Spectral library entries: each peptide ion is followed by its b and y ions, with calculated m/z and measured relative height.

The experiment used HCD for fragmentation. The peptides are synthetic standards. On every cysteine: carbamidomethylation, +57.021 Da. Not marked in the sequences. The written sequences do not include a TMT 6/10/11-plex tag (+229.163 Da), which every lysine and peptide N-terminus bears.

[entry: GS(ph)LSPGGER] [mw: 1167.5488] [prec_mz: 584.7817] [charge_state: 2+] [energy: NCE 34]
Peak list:
175.119, 68 (y1)
287.192, 15 (b1)
304.162, 3 (y2)
361.183, 5 (y3)
418.204, 8 (y4)
454.190, 20 (b2)
515.257, 100 (y5)
567.274, 8 (b3)
602.289, 27 (y6)
654.306, 15 (b4)
715.373, 43 (y7)
808.380, 4 (b6)
865.402, 3 (b7)
994.444, 10 (b8)

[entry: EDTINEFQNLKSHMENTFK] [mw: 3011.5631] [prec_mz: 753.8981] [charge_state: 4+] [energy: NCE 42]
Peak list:
359.213, 11 (b1)
376.276, 81 (y1)
474.240, 54 (b2)
523.344, 47 (y2)
575.287, 100 (b3)
624.392, 33 (y3)
688.371, 71 (b4)
738.435, 37 (y4)
790.437, 23 (y9(2+))
802.414, 71 (b5)
846.979, 7 (y10(2+))
867.477, 26 (y5)
895.988, 15 (b11(2+))
904.000, 13 (y11(2+))
931.457, 69 (b6)
939.504, 10 (b12(2+))
968.030, 7 (y12(2+))
998.518, 17 (y6)
1078.525, 17 (b7)

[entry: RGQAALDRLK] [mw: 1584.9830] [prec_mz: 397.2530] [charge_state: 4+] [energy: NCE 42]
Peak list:
193.639, 14 (b1(2+))
222.150, 6 (b2(2+))
286.179, 16 (b3(2+))
321.698, 25 (b4(2+))
323.234, 33 (y3(2+))
357.216, 60 (b5(2+))
366.551, 6 (b8(3+))
376.276, 100 (y1)
380.748, 12 (y4(2+))
386.271, 7 (b1)
413.758, 23 (b6(2+))
437.290, 29 (y5(2+))
443.293, 35 (b2)
471.272, 69 (b7(2+))
472.808, 27 (y6(2+))
489.360, 43 (y2)
508.327, 16 (y7(2+))
571.351, 5 (b3)
572.356, 5 (y8(2+))
600.867, 8 (y9(2+))
642.388, 8 (b4)
713.426, 14 (b5)
941.537, 7 (b7)